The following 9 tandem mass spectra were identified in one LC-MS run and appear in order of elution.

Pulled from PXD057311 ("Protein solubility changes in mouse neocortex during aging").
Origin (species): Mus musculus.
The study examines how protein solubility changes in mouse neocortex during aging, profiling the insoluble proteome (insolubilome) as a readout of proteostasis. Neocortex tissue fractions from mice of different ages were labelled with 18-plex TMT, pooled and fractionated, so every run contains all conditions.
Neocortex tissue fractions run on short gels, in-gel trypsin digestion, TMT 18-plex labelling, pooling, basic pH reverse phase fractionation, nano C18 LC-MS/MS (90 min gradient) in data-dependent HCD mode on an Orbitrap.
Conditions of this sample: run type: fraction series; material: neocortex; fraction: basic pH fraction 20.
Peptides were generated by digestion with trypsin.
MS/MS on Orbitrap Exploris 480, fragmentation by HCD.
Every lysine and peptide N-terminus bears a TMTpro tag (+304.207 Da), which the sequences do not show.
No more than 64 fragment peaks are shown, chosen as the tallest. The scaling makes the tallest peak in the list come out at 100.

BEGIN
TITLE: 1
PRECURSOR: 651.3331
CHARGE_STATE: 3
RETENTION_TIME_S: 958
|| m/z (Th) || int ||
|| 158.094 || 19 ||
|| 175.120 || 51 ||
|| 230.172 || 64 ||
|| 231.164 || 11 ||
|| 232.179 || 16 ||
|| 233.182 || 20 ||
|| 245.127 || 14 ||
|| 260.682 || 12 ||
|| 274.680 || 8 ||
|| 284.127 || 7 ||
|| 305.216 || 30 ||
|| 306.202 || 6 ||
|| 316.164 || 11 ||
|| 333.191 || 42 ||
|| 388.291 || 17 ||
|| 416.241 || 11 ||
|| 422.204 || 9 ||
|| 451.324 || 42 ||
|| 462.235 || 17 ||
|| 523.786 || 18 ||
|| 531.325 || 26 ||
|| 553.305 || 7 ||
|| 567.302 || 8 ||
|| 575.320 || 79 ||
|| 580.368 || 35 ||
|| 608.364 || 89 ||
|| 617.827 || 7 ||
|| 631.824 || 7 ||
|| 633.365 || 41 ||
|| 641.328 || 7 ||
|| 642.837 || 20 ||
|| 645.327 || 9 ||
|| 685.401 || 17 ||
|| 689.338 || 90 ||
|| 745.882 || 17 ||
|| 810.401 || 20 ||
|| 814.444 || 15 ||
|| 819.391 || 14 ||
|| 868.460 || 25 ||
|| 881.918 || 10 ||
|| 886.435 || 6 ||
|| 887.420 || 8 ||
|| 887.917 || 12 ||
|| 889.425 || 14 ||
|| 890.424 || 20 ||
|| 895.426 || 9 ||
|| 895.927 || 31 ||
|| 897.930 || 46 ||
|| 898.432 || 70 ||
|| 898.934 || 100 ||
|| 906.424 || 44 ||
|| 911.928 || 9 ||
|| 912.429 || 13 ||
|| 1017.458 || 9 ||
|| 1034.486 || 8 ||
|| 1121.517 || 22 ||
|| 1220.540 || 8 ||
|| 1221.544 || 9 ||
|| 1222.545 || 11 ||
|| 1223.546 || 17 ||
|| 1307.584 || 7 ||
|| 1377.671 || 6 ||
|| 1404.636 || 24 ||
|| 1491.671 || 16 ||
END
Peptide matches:
- RSPGESQSEDIEASR, 99%
Modified residues: only the fixed ones
Calculated monoisotopic mass: 1950.9568 Da
Mass error: +10.6 ppm
Backbone bonds with an ion: 12 of 14
Precursor neutral mass: 1950.977 Da
Marked peaks: 689.338 [b10++], 575.320 [y5], 175.120 [y1], 906.424 [y8], 333.191 [y3], 305.216 [whole tag], 531.325 [b2-NH3], 1404.636 [y13], 1121.517 [y10], 810.401 [b12++], 158.094 [y1-NH3], 523.786 [b7++], 462.235 [y4], 685.401 [b4-NH3], 745.882 [b11++], 1491.671 [y14], 814.444 [b5-NH3], 245.127 [y2-NH3], 819.391 [y7], 316.164 [y3-NH3], 231.164 [b1++], 416.241 [b5++], 1017.458 [y9-NH3], 645.327 [parent-H2O+++], 274.680 [b2++], 567.302 [b8++], 1034.486 [y9], 284.127 [internal-PGE], 1307.584 [y12], 631.824 [b9++], 1377.671 [b10]

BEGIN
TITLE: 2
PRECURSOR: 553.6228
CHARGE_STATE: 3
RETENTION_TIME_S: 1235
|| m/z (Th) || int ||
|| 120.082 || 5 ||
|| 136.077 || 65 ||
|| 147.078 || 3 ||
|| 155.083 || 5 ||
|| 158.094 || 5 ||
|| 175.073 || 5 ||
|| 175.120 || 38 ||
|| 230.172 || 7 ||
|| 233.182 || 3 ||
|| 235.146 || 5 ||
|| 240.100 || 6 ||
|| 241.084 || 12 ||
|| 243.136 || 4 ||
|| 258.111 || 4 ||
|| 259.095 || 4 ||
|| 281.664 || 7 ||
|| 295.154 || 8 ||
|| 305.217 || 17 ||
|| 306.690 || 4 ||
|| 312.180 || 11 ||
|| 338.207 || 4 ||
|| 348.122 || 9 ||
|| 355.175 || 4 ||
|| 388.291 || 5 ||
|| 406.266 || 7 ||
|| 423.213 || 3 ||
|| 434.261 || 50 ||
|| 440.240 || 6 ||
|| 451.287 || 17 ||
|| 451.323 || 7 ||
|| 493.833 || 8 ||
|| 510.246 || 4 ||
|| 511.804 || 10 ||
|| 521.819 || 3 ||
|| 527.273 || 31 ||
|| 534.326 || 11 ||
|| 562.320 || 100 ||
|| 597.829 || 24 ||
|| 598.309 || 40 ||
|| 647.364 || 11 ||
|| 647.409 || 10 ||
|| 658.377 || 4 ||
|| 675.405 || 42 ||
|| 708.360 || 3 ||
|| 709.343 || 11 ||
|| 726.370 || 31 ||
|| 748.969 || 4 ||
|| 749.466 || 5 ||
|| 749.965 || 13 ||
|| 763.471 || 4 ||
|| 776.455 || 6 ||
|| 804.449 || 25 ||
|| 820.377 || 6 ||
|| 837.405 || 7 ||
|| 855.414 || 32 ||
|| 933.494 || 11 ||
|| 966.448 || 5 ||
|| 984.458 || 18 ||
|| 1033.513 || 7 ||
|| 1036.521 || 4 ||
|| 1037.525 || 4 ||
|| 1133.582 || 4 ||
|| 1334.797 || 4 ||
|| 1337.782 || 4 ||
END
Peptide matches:
- EQLEEQASQHR, 99%
Modified residues: only the fixed ones
Calculated monoisotopic mass: 1657.8345 Da
Mass error: +7.3 ppm
Backbone bonds with an ion: 10 of 10
Precursor neutral mass: 1657.847 Da
Marked peaks: 562.320 [b2], 434.261 [b1], 675.405 [b3], 598.309 [y5], 175.120 [y1], 855.414 [y7], 726.370 [y6], 527.273 [y4], 804.449 [b4], 984.458 [y8], 305.217 [whole tag], 241.084 [internal-EE-H2O], 709.343 [y6-NH3], 534.326 [a2], 312.180 [y2], 933.494 [b5], 647.409 [a3], 295.154 [y2-NH3], 837.405 [y7-H2O], 406.266 [a1], 240.100 [internal-EQ-H2O], 776.455 [a4], 440.240 [y3], 158.094 [y1-NH3], 966.448 [y8-H2O], 259.095 [internal-EE], 355.175 [y6-NH3++], 510.246 [y4-NH3], 658.377 [b3-NH3], 258.111 [internal-EQ], 243.136 [internal-LE], 423.213 [y3-NH3], 708.360 [y6-H2O]

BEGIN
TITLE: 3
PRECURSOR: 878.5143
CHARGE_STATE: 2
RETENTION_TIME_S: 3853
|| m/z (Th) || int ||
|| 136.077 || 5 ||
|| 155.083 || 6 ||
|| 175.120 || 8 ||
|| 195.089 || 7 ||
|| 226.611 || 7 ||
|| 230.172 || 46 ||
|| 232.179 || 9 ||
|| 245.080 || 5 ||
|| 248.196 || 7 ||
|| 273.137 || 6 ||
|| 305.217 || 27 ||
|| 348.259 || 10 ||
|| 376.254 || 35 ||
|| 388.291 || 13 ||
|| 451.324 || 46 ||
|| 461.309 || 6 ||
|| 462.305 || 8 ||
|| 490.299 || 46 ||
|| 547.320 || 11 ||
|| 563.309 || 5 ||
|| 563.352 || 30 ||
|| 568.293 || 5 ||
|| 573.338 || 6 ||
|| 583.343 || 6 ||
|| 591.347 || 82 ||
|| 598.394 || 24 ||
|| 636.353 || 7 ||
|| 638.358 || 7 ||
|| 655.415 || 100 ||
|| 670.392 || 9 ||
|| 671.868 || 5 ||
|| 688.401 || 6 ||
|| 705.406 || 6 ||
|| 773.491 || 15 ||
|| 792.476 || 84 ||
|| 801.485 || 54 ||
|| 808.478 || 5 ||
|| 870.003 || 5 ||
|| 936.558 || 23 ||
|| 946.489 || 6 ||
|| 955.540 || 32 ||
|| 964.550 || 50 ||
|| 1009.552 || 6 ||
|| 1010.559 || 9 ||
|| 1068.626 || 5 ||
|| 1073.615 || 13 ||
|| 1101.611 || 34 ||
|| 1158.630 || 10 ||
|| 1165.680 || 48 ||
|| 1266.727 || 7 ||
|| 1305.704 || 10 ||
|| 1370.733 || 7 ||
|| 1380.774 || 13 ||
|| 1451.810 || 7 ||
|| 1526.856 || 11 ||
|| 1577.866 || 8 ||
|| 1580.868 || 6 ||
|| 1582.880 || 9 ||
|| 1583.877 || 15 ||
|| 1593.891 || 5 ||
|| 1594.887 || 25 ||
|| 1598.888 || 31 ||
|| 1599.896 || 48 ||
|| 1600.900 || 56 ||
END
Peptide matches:
- ANTPLYHGFK, 99%
Modified residues: only the fixed ones
Calculated monoisotopic mass: 1754.9965 Da
Mass error: +10.0 ppm
Backbone bonds with an ion: 9 of 9
Precursor neutral mass: 1755.014 Da
Marked peaks: 655.415 [y3], 792.476 [y4], 591.347 [b3], 801.485 [b5], 964.550 [b6], 1165.680 [y7], 451.324 [y1], 490.299 [b2], 376.254 [b1], 1101.611 [b7], 955.540 [y5], 563.352 [a3], 305.217 [whole tag], 598.394 [y2], 936.558 [a6], 773.491 [a5], 1073.615 [a7], 1380.774 [y9], 348.259 [a1], 1305.704 [b9], 1158.630 [b8], 670.392 [b4-H2O], 462.305 [a2], 195.089 [internal-HG], 1266.727 [y8], 583.343 [y7++], 573.338 [b3-H2O], 688.401 [b4], 870.003 [parent-NH3++], 1068.626 [y6], 568.293 [internal-PLYHG], 136.077 [imm Y]

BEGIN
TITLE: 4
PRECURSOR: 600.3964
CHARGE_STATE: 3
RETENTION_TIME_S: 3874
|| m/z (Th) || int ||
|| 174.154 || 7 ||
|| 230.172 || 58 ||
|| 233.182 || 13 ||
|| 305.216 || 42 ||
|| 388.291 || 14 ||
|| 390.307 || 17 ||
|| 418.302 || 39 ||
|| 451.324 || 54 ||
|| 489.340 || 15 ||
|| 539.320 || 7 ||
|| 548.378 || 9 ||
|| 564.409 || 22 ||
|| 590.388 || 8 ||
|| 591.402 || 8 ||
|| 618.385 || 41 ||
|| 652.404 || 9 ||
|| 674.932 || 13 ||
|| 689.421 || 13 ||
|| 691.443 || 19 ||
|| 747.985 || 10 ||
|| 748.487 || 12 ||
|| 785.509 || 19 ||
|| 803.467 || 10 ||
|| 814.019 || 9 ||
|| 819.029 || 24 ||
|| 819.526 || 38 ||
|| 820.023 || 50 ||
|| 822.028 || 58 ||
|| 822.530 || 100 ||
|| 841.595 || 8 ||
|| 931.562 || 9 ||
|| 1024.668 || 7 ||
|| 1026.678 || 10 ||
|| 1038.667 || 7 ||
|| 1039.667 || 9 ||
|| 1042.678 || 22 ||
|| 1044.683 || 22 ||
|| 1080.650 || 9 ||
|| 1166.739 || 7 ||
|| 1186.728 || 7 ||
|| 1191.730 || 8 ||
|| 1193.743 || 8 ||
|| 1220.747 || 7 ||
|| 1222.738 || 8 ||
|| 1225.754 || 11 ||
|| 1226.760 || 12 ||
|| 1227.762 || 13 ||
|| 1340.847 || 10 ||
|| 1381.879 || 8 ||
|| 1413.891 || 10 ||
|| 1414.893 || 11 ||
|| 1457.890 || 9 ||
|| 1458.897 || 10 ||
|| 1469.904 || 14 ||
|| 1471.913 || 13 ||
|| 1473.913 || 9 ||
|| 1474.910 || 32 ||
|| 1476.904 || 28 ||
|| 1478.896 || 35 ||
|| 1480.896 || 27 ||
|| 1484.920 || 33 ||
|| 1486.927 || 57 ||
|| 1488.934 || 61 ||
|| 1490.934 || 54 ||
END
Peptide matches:
- IAEANKLK, 99%
Modified residues: only the fixed ones
Calculated monoisotopic mass: 1798.1498 Da
Mass error: +9.8 ppm
Backbone bonds with an ion: 7 of 7
Precursor neutral mass: 1798.167 Da
Marked peaks: 451.324 [y1], 305.216 [whole tag], 618.385 [b3], 418.302 [b1], 564.409 [y2], 691.443 [y7++], 390.307 [a1], 489.340 [b2], 674.932 [b7++], 689.421 [b4], 803.467 [b5], 1381.879 [y7], 590.388 [a3], 591.402 [y5++]

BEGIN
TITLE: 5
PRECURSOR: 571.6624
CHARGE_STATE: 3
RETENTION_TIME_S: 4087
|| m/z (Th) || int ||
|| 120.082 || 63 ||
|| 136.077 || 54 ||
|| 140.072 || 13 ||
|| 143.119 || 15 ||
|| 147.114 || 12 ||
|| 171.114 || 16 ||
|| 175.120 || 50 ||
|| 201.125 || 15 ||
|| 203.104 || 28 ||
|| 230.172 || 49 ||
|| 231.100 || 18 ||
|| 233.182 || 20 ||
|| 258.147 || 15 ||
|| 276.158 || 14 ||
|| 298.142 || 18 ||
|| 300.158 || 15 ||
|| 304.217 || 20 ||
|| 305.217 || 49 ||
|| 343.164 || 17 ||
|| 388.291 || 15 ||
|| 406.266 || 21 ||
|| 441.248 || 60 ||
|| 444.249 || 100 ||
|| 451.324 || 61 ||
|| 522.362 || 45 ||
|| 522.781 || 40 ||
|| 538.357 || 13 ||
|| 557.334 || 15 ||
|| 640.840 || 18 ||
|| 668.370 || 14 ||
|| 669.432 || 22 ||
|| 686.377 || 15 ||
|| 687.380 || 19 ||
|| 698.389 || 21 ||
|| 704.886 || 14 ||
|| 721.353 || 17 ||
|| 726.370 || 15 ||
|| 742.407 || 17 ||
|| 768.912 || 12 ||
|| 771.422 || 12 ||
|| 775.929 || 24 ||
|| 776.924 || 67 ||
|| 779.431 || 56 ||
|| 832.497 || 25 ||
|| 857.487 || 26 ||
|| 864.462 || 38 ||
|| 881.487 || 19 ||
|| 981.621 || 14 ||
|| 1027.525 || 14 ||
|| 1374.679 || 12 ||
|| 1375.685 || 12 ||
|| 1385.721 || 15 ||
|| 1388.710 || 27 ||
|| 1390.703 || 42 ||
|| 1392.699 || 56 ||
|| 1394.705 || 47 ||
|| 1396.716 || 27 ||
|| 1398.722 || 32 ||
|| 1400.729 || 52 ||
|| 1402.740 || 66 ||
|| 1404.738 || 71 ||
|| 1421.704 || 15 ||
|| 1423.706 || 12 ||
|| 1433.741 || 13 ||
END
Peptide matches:
- TFRGDYFAK, 99%
Modified residues: only the fixed ones
Calculated monoisotopic mass: 1711.9543 Da
Mass error: +6.5 ppm
Backbone bonds with an ion: 5 of 8
Precursor neutral mass: 1711.965 Da
Marked peaks: 120.082 [imm F], 451.324 [y1], 441.248 [b5++], 136.077 [imm Y], 305.217 [whole tag], 522.362 [y2], 522.781 [b6++], 864.462 [b5-NH3], 832.497 [y4], 669.432 [y3], 406.266 [b1], 881.487 [b5], 1027.525 [b6-NH3]

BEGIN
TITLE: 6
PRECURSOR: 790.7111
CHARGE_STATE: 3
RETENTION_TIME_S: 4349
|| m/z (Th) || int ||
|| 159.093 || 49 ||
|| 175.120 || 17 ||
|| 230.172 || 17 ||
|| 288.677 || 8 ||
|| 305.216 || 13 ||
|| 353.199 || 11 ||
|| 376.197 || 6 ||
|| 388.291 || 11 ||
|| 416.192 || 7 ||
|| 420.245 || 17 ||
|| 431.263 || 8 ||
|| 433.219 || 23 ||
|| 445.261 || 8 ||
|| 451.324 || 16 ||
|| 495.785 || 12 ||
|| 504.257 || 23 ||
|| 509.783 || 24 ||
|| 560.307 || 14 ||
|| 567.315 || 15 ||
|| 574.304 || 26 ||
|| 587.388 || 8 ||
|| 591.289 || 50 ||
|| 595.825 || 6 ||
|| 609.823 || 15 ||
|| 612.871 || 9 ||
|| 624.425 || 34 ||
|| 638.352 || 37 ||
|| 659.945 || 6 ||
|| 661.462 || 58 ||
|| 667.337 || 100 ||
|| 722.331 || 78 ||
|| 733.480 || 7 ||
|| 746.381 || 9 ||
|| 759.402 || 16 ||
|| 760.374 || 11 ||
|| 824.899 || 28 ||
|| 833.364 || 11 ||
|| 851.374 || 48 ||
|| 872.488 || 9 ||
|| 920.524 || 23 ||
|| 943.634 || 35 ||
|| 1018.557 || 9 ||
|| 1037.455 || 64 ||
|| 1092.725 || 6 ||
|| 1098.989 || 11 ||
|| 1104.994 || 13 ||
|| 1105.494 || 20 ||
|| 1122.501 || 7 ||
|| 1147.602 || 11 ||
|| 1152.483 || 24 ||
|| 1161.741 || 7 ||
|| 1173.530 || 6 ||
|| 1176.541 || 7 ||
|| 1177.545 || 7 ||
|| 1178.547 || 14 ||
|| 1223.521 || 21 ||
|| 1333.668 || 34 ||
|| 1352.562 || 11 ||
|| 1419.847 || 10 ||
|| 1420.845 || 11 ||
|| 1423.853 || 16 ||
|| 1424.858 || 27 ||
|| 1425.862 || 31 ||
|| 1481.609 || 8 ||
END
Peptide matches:
- RDEALEEADWEMSAGGGSR, 99%
Modified residues: only the fixed ones
Calculated monoisotopic mass: 2369.0878 Da
Mass error: +10.0 ppm
Backbone bonds with an ion: 14 of 18
Precursor neutral mass: 2369.111 Da
Marked peaks: 667.337 [b9++], 722.331 [y8], 1037.455 [y10], 591.289 [y7], 159.093 [imm W], 851.374 [y9], 1333.668 [b9], 824.899 [b11++], 574.304 [b7++], 1152.483 [y11], 509.783 [b6++], 504.257 [y6], 433.219 [y5], 1223.521 [y12], 175.120 [y1], 759.402 [b4-NH3], 609.823 [b8++], 305.216 [whole tag], 353.199 [b3++], 1352.562 [y13], 1147.602 [b7], 833.364 [y16++], 760.374 [b10++], 1018.557 [b6], 872.488 [b5-NH3], 288.677 [b2++], 445.261 [b5++], 1481.609 [y14], 416.192 [y5-NH3], 376.197 [y4]

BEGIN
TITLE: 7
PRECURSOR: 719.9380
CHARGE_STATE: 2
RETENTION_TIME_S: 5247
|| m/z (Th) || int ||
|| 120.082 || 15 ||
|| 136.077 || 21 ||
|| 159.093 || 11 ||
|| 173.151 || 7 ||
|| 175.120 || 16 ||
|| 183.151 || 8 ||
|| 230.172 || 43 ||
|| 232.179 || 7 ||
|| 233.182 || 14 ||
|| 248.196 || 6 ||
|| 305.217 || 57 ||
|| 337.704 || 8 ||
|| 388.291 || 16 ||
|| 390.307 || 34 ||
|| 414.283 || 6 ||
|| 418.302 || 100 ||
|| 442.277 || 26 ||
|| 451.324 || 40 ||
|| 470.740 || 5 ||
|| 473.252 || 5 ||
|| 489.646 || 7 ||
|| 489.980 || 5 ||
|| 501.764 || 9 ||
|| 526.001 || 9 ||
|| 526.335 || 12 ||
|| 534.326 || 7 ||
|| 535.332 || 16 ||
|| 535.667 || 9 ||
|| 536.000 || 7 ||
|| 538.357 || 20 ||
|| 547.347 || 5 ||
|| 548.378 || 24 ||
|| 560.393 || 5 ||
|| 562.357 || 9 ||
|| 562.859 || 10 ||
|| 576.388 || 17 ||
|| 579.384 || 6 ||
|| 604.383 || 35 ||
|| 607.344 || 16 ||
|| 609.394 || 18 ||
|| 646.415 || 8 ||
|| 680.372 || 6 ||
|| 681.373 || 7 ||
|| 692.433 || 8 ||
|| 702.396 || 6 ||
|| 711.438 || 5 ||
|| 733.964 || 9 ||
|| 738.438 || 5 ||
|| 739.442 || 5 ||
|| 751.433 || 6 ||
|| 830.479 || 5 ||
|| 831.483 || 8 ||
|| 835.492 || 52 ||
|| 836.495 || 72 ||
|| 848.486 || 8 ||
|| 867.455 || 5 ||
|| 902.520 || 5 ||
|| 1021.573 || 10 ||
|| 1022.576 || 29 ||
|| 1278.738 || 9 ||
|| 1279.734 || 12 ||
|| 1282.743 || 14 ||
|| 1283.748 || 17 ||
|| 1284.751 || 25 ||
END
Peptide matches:
- LWPEASK, 99%
Modified residues: only the fixed ones
Calculated monoisotopic mass: 1437.8477 Da
Mass error: +9.6 ppm
Backbone bonds with an ion: 6 of 6
Precursor neutral mass: 1437.861 Da
Marked peaks: 418.302 [b1], 305.217 [whole tag], 835.492 [y5], 451.324 [y1], 604.383 [b2], 390.307 [a1], 538.357 [y2], 609.394 [y3], 576.388 [a2], 159.093 [imm W], 1021.573 [y6], 738.438 [y4], 830.479 [b4]

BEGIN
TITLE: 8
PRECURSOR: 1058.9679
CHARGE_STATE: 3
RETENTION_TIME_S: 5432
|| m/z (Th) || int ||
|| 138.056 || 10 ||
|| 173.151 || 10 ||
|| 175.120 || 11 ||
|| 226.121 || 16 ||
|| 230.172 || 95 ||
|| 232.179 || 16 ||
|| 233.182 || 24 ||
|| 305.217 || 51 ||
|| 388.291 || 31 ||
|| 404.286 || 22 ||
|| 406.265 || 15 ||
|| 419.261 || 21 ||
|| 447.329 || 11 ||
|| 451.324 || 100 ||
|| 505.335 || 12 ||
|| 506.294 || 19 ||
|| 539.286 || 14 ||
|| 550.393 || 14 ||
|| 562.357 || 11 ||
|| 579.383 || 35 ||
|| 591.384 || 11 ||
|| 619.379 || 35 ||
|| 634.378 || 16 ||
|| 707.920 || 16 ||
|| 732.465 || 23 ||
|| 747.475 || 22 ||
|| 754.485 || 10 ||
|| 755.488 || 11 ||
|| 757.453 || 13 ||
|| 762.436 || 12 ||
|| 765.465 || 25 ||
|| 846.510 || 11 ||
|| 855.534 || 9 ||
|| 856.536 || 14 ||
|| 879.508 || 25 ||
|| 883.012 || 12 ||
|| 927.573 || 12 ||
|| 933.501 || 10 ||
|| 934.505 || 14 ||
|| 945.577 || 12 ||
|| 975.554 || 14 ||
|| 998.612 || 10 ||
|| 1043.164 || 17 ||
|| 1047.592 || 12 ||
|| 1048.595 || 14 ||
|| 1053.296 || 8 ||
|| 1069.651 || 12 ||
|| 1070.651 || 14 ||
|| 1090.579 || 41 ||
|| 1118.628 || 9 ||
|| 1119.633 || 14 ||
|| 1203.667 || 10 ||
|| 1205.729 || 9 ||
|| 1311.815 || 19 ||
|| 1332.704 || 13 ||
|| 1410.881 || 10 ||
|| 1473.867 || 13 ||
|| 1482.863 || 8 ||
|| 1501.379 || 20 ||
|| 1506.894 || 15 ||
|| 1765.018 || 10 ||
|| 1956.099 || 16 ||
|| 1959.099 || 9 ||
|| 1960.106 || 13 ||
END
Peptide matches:
- NSLLNEDLEKVKNWQK, 99%
Modified residues: only the fixed ones
Calculated monoisotopic mass: 3173.8555 Da
Mass error: +8.3 ppm
Backbone bonds with an ion: 15 of 15
Precursor neutral mass: 3173.882 Da
Marked peaks: 451.324 [y1], 305.217 [whole tag], 1090.579 [b7], 619.379 [b3], 579.383 [y2], 765.465 [y3], 879.508 [y4], 732.465 [b4], 419.261 [b1], 506.294 [b2], 1311.815 [y5], 1043.164 [y9++], 975.554 [b6], 1332.704 [b9], 883.012 [b10++], 846.510 [b5], 562.357 [y2-NH3], 591.384 [a3], 1203.667 [b8], 1765.018 [b10], 1410.881 [y6], 1205.729 [b13++], 1053.296 [parent-NH3+++]

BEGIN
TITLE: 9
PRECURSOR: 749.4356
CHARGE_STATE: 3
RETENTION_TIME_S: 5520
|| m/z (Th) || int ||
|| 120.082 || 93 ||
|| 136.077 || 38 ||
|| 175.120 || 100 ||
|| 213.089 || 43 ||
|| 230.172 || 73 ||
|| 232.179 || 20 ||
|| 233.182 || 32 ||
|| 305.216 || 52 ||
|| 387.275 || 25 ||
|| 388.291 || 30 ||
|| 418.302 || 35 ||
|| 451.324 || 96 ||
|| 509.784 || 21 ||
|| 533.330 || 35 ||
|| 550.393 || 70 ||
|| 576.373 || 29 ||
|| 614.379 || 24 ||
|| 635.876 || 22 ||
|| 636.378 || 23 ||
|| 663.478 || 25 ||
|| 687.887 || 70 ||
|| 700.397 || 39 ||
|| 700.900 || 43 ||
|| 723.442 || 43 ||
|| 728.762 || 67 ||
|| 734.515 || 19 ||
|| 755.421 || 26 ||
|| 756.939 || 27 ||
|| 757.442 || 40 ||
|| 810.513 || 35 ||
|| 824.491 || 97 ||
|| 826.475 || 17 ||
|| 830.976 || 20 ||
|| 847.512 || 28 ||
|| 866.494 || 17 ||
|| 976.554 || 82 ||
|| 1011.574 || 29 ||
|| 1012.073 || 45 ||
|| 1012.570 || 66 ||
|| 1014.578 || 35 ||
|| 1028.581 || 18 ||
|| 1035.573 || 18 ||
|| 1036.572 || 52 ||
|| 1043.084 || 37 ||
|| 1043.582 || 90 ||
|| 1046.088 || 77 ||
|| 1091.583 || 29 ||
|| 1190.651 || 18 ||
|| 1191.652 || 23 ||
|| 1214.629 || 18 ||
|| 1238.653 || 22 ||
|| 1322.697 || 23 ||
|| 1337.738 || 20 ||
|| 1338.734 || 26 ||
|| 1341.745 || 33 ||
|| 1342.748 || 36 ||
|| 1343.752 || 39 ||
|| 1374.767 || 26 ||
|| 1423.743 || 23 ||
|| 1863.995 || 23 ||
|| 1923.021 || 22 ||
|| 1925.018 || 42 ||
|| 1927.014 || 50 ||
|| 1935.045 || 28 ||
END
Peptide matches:
- SKTMVDELFAEIVR, 99%
Modified residues: only the fixed ones
Calculated monoisotopic mass: 2245.2637 Da
Mass error: +9.4 ppm
Backbone bonds with an ion: 7 of 13
Precursor neutral mass: 2245.285 Da
Marked peaks: 175.120 [y1], 120.082 [imm F], 976.554 [y8], 305.216 [whole tag], 700.900 [b7++ 13C], 757.442 [b8++ 13C], 700.397 [b7++], 1091.583 [y9], 847.512 [y7], 756.939 [b8++], 387.275 [y3], 636.378 [b6++ 13C], 1191.652 [y10 13C], 635.876 [b6++], 1190.651 [y10]